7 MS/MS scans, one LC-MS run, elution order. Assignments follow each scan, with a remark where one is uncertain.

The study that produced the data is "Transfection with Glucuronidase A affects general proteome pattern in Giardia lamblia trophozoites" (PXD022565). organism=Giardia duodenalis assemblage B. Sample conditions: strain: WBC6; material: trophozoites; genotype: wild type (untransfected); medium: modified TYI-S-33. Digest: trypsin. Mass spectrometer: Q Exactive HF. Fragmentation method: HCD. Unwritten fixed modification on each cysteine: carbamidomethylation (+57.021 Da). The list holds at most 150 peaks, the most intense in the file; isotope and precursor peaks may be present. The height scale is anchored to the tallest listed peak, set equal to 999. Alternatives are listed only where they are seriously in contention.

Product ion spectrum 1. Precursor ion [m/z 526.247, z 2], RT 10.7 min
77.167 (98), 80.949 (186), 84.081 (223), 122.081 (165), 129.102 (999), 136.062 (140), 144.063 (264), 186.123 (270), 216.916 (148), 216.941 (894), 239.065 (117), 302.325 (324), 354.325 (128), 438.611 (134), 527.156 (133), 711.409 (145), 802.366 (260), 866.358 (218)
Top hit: GKSDNEVM[Oxidation]R (60%)
Annotated peaks:
  866.358 y7
  186.123 b2
  802.366 y7-CH4SO
  84.081 imm. K-NH3

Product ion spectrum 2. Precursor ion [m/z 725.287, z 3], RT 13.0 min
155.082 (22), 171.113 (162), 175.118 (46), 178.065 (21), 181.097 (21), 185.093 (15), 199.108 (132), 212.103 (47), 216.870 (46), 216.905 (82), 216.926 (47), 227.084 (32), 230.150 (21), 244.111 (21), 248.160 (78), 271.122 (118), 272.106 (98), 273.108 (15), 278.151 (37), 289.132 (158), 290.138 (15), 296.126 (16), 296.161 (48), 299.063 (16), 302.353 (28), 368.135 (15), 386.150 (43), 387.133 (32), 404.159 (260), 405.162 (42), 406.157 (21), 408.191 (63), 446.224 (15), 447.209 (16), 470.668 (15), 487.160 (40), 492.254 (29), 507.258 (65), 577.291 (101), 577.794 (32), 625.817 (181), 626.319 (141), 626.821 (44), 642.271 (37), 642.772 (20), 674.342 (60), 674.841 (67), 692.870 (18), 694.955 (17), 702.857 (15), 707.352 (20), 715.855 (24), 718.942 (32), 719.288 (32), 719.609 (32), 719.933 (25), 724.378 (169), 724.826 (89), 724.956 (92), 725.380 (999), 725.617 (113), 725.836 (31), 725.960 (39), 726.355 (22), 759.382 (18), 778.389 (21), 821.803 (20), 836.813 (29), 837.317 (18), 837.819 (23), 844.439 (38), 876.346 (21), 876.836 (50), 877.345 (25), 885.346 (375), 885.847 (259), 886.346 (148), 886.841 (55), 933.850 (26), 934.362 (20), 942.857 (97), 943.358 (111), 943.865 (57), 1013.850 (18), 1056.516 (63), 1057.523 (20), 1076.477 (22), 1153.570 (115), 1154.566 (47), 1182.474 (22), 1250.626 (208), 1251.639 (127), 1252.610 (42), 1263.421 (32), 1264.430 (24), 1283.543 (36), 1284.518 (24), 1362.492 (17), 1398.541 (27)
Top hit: unknown

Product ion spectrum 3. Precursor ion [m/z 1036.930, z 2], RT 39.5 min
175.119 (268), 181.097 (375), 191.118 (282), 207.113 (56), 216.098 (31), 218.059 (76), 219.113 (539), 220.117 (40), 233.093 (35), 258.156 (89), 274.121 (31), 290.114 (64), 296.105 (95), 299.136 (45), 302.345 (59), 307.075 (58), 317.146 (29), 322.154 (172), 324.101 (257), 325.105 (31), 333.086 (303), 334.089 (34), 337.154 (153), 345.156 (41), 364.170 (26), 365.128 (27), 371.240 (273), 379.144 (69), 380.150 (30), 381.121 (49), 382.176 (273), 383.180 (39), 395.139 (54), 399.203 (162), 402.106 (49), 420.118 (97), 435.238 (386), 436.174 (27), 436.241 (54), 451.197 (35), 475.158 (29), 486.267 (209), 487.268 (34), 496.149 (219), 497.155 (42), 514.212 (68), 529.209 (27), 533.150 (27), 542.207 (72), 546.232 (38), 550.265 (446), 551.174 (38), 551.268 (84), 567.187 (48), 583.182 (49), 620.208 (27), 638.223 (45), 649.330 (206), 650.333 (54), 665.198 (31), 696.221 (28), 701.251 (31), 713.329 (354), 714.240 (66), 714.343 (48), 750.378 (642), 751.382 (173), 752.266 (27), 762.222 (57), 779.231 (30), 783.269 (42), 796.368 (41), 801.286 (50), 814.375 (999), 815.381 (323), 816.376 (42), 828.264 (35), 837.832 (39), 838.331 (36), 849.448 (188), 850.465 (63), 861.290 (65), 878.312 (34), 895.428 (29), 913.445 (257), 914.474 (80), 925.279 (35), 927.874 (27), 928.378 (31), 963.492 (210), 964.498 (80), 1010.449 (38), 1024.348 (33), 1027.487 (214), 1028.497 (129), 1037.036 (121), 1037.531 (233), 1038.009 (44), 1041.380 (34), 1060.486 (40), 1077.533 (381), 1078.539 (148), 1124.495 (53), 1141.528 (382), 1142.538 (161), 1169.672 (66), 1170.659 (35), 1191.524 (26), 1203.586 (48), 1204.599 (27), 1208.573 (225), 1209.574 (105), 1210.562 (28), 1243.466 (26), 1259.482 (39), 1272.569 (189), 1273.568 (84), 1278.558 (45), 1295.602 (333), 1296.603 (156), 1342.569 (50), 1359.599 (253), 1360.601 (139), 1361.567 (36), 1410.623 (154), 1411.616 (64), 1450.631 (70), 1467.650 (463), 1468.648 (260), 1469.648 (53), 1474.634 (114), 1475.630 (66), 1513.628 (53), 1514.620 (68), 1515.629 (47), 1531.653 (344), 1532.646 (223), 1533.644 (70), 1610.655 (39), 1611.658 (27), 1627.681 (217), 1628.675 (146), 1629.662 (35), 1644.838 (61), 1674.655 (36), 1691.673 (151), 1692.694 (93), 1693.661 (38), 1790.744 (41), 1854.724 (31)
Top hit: FAYCGDSMNNVTYDLM[Oxidation]R (99%)
Source protein: ornithine carbamoyltransferase (QR46_4600, A0A132NMX2)
Annotated peaks:
  175.119 y1
  322.154 y2
  435.238 y3
  550.265 y4
  713.329 y5
  814.375 y6
  913.445 y7
  1027.487 y8
  1141.528 y9
  1272.569 y10
  1359.599 y11
  1474.634 y12
  1531.653 y13
  1691.673 y14
  927.874 y15^2+
  219.113 b2
  382.176 b3
  542.207 b4
  801.286 b7
  1259.482 b11
  258.156 y2-CH4SO
  371.240 y3-CH4SO
  486.267 y4-CH4SO
  649.330 y5-CH4SO
  750.378 y6-CH4SO
  796.368 y6-H2O
  849.448 y7-CH4SO
  895.428 y7-H2O
  963.492 y8-CH4SO
  1077.533 y9-CH4SO
  1124.495 y9-NH3
  1208.573 y10-CH4SO
  1295.602 y11-CH4SO
  1342.569 y11-NH3
  1410.623 y12-CH4SO
  1467.650 y13-CH4SO
  1513.628 y13-H2O
  1514.620 y13-NH3
  1627.681 y14-CH4SO
  1674.655 y14-NH3
  837.832 y14-NH3^2+
  1790.744 y15-CH4SO
  783.269 b7-H2O
  191.118 a2
  514.212 a4
  218.059 internal-CG
  296.105 internal-YC-CO
  324.101 internal-YC
  333.086 internal-CGD
  381.121 internal-YCG
  395.139 internal-AYC
  420.118 internal-CGDS
  496.149 internal-YCGD
  220.117 b2 13C
  325.105 internal-YC 13C
  334.089 internal-CGD 13C
  383.180 b3 13C
  436.241 y3 13C
  487.268 y4-CH4SO 13C
  497.155 internal-YCGD 13C
  551.268 y4 13C
  650.333 y5-CH4SO 13C
  751.382 y6-CH4SO 13C
  815.381 y6 13C
  838.331 y14-NH3^2+ 13C
  928.378 y15^2+ 13C
  964.498 y8-CH4SO 13C
  1028.497 y8 13C
  1078.539 y9-CH4SO 13C
  1142.538 y9 13C
  1209.574 y10-CH4SO 13C
  1273.568 y10 13C
  1296.603 y11-CH4SO 13C
  1360.601 y11 13C
  1411.616 y12-CH4SO 13C
  1468.648 y13-CH4SO 13C
  1469.648 y13-CH4SO 13C2
  1475.630 y12 13C
  1515.629 y13-NH3 13C
  1532.646 y13 13C
  1533.644 y13 13C2
  1628.675 y14-CH4SO 13C

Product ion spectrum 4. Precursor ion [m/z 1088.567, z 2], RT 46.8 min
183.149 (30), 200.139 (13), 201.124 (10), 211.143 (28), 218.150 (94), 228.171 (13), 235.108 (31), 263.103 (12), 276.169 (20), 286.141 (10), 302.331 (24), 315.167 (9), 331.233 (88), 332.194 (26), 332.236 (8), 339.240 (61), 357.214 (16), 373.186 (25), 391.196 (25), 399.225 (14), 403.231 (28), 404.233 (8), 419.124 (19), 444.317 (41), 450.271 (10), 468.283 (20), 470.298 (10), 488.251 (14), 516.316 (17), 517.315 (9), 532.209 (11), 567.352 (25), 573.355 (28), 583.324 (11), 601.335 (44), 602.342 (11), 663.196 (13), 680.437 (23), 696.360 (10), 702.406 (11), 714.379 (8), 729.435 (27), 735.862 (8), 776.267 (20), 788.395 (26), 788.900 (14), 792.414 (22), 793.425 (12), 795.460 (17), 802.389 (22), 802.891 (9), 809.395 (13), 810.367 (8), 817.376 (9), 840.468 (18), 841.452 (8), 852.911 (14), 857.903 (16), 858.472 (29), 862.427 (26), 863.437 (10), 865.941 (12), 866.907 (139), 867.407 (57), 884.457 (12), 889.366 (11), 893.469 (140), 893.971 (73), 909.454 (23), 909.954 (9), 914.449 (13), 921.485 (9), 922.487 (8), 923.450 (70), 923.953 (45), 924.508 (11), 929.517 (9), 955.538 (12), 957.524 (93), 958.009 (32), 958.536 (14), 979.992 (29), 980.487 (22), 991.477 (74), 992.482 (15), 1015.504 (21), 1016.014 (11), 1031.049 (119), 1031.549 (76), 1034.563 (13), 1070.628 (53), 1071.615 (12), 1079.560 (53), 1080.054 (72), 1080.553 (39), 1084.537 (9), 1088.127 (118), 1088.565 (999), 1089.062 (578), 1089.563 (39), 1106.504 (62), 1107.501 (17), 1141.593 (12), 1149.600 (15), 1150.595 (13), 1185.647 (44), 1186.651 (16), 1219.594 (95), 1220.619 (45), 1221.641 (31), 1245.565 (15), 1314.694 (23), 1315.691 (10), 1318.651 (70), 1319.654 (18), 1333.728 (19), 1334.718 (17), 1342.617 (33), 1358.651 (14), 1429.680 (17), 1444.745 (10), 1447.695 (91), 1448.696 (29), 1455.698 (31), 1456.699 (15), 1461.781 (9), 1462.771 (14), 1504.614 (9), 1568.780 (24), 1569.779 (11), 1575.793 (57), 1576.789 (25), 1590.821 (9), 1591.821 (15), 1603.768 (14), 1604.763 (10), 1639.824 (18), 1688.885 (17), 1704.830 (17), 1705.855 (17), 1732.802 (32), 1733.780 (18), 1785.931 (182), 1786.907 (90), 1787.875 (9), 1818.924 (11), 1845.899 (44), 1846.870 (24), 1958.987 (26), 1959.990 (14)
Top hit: DFKPIKEVIDECEEIIAK (99%)
Source protein: ornithine carbamoyltransferase (QR46_4600, A0A132NMX2)
Annotated peaks:
  218.150 y2
  331.233 y3
  444.317 y4
  573.355 y5
  702.406 y6
  862.427 y7
  991.477 y8
  1106.504 y9
  1219.594 y10
  1318.651 y11
  1447.695 y12
  1575.793 y13
  788.395 y13^2+
  1688.885 y14
  1785.931 y15
  893.469 y15^2+
  1031.049 y17^2+
  263.103 b2
  391.196 b3
  488.251 b4
  601.335 b5
  729.435 b6
  858.472 b7
  1070.628 b9
  1185.647 b10
  1314.694 b11
  1603.768 b13
  802.389 b13^2+
  1732.802 b14
  866.907 b14^2+
  1845.899 b15
  923.450 b15^2+
  1958.987 b16
  979.992 b16^2+
  1015.504 b17^2+
  200.139 y2-H2O
  201.124 y2-NH3
  1429.680 y12-H2O
  884.457 y15-H2O^2+
  373.186 b3-H2O
  583.324 b5-H2O
  840.468 b7-H2O
  841.452 b7-NH3
  857.903 b14-H2O^2+
  914.449 b15-H2O^2+
  235.108 a2
  1079.560 prec-H2O^2+
  1088.565 prec^2+
  183.149 internal-PI-CO
  211.143 internal-PI
  276.169 internal-FK
  339.240 internal-KPI
  357.214 internal-KEV
  419.124 internal-ECE
  468.283 internal-PIKE
  470.298 internal-IKEV
  532.209 internal-CEEI
  567.352 internal-PIKEV
  680.437 internal-PIKEVI
  332.236 y3 13C
  602.342 b5 13C
  788.900 y13^2+ 13C
  802.891 b13^2+ 13C
  863.437 y7 13C
  867.407 b14^2+ 13C
  893.971 y15^2+ 13C
  923.953 b15^2+ 13C
  980.487 b16^2+ 13C
  992.482 y8 13C
  1016.014 b17^2+ 13C
  1031.549 y17^2+ 13C
  1080.054 prec-H2O^2+ 13C
  1080.553 prec-H2O^2+ 13C2
  1089.062 prec^2+ 13C
  1089.563 prec^2+ 13C2
  1107.501 y9 13C
  1186.651 b10 13C
  1315.691 b11 13C
  1319.654 y11 13C
  1448.696 y12 13C
  1576.789 y13 13C
  1604.763 b13 13C
  1959.990 b16 13C

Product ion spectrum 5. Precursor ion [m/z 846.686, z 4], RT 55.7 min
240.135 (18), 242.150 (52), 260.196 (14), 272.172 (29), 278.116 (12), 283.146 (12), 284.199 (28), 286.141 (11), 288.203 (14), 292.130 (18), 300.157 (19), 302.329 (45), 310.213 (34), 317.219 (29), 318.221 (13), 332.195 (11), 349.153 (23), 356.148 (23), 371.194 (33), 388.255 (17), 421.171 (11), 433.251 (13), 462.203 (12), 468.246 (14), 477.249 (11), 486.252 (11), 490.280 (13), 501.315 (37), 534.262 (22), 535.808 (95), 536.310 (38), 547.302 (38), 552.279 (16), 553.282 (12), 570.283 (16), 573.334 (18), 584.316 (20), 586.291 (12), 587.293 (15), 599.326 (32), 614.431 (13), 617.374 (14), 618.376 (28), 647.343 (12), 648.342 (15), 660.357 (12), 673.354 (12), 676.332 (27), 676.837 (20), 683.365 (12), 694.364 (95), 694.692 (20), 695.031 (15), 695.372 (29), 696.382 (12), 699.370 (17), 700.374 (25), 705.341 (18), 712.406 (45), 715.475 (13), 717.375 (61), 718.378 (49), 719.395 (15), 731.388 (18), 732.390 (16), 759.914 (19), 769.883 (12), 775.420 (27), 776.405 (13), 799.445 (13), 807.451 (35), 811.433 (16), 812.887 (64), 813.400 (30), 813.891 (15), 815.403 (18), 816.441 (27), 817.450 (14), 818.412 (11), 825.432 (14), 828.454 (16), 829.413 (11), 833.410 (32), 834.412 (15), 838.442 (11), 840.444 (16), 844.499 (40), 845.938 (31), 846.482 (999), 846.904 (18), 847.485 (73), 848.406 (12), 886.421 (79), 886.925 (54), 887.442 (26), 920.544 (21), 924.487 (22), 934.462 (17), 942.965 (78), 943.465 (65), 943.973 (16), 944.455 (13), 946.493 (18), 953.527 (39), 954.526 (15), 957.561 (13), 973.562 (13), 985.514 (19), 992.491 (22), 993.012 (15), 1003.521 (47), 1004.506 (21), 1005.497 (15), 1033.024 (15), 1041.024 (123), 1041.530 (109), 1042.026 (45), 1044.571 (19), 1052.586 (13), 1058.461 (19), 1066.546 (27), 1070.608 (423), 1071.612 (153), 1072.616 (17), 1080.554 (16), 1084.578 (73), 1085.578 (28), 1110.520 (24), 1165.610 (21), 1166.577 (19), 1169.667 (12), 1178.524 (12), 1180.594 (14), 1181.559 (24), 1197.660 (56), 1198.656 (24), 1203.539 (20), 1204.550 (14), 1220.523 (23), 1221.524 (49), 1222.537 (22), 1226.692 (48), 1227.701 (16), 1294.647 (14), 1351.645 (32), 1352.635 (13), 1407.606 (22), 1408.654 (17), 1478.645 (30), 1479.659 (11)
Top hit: no reliable match

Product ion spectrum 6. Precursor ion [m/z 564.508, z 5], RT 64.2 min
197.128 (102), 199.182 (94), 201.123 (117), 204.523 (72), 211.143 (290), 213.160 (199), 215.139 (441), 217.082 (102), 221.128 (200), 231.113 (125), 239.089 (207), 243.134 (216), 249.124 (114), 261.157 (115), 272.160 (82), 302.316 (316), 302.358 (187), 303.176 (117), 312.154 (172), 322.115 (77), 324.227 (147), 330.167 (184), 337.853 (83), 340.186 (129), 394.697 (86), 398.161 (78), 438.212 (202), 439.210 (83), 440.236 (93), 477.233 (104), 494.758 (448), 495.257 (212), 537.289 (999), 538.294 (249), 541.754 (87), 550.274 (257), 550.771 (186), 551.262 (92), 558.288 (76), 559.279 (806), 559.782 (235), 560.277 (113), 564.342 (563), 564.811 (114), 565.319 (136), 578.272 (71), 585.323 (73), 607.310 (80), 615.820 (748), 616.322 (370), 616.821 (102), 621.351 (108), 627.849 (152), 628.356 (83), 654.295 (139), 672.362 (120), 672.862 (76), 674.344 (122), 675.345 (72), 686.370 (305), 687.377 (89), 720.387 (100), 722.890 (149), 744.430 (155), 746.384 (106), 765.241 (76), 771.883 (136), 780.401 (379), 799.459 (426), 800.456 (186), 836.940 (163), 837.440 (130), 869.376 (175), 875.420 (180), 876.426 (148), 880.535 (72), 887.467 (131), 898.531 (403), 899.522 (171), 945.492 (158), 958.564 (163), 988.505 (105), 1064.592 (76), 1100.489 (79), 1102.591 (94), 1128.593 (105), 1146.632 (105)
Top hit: LVTKEDIVFTIDTLLELSNHPHQR (98%)
Annotated peaks:
  303.176 y2
  440.236 y3
  537.289 y4
  674.344 y5
  394.697 y6^2+
  875.420 y7
  438.212 y7^2+
  988.505 y8
  494.758 y8^2+
  330.167 y8^3+
  559.279 y9^2+
  615.820 y10^2+
  672.362 y11^2+
  722.890 y12^2+
  780.401 y13^2+
  836.940 y14^2+
  558.288 y14^3+
  887.467 y15^2+
  213.160 b2
  686.370 b6
  799.459 b7
  898.531 b8
  1146.632 b10
  550.274 y9-H2O^2+
  607.310 y10-NH3^2+
  771.883 y13-NH3^2+
  621.351 b11-H2O^2+
  197.128 internal-TI-H2O
  201.123 internal-VT
  215.139 internal-TI
  217.082 internal-DT
  221.128 internal-FT-CO
  231.113 internal-FT-H2O
  243.134 internal-LE
  249.124 internal-FT
  477.233 internal-FTID
  495.257 y8^2+ 13C
  538.294 y4 13C
  550.771 y9-H2O^2+ 13C
  559.782 y9^2+ 13C
  616.322 y10^2+ 13C
  616.821 y10^2+ 13C2
  672.862 y11^2+ 13C
  675.345 y5 13C
  687.377 b6 13C
  800.456 b7 13C
  837.440 y14^2+ 13C
  876.426 y7 13C

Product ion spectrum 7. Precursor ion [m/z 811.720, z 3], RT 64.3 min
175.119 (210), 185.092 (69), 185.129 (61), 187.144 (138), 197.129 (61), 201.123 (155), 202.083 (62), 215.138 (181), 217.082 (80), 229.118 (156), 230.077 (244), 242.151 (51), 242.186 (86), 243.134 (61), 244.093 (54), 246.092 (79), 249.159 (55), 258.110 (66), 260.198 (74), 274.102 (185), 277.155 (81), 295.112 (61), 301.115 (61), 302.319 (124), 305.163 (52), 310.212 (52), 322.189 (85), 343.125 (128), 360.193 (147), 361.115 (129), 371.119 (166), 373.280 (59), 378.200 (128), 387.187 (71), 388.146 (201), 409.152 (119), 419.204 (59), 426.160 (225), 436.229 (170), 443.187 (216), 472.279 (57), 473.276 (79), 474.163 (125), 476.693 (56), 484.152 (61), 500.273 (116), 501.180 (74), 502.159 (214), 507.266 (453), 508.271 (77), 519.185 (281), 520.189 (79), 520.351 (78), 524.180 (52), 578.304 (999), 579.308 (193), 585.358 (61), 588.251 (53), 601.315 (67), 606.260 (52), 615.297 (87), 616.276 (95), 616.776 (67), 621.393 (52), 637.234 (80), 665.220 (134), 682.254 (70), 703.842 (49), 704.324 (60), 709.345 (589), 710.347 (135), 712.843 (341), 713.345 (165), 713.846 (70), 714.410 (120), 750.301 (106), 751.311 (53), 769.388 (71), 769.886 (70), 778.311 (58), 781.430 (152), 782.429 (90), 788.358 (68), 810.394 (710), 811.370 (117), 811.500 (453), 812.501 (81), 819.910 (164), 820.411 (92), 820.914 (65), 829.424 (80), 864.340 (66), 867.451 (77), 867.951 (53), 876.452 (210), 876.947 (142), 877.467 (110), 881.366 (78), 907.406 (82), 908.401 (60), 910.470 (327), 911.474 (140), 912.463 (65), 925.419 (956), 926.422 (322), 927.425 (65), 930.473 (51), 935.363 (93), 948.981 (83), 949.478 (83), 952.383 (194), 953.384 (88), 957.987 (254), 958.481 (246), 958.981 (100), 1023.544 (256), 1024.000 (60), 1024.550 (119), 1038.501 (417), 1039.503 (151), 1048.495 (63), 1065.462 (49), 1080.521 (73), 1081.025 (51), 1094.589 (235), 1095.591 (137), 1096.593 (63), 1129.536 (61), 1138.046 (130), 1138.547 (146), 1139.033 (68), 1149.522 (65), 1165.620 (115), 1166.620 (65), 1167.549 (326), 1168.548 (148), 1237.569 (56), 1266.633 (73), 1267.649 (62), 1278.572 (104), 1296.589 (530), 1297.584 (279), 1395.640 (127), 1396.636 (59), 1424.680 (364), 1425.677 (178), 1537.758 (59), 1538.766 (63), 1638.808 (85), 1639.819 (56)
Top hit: SADNMYLTIKEEIDTMAANFR (99%)
Annotated peaks:
  175.119 y1
  322.189 y2
  436.229 y3
  507.266 y4
  578.304 y5
  709.345 y6
  925.419 y8
  1038.501 y9
  1167.549 y10
  1296.589 y11
  1424.680 y12
  712.843 y12^2+
  1537.758 y13
  769.388 y13^2+
  1638.808 y14
  819.910 y14^2+
  876.452 y15^2+
  957.987 y16^2+
  1080.521 y18^2+
  1138.046 y19^2+
  274.102 b3
  388.146 b4
  519.185 b5
  682.254 b6
  1395.640 b12
  305.163 y2-NH3
  419.204 y3-NH3
  907.406 y8-H2O
  1149.522 y10-H2O
  1278.572 y11-H2O
  703.842 y12-H2O^2+
  704.324 y12-NH3^2+
  867.451 y15-H2O^2+
  948.981 y16-H2O^2+
  1129.536 y19-NH3^2+
  371.119 b4-NH3
  501.180 b5-H2O
  502.159 b5-NH3
  665.220 b6-NH3
  778.311 b7-NH3
  187.144 internal-LT-CO
  197.129 internal-LT-H2O
  201.123 internal-ID-CO
  202.083 internal-DN-CO
  215.138 internal-LT
  217.082 internal-DT
  229.118 internal-ID
  230.077 internal-DN
  242.186 internal-IK
  243.134 internal-EI
  246.092 internal-NM
  249.159 internal-YL-CO
  277.155 internal-YL
  295.112 internal-MY
  301.115 internal-ADN
  360.193 internal-YLT-H2O
  361.115 internal-DNM
  378.200 internal-YLT
  387.187 internal-KEE
  409.152 internal-NMY
  472.279 internal-TIKE
  500.273 internal-IKEE
  524.180 internal-DNMY
  508.271 y4 13C
  520.189 b5 13C
  579.308 y5 13C
  710.347 y6 13C
  713.345 y12^2+ 13C
  713.846 y12^2+ 13C2
  769.886 y13^2+ 13C
  820.411 y14^2+ 13C
  820.914 y14^2+ 13C2
  867.951 y15-H2O^2+ 13C
  876.947 y15^2+ 13C
  926.422 y8 13C
  927.425 y8 13C2
  949.478 y16-H2O^2+ 13C
  958.481 y16^2+ 13C
  958.981 y16^2+ 13C2
  1039.503 y9 13C
  1081.025 y18^2+ 13C
  1138.547 y19^2+ 13C
  1168.548 y10 13C
  1297.584 y11 13C
  1396.636 b12 13C
  1425.677 y12 13C
  1538.766 y13 13C
  1639.819 y14 13C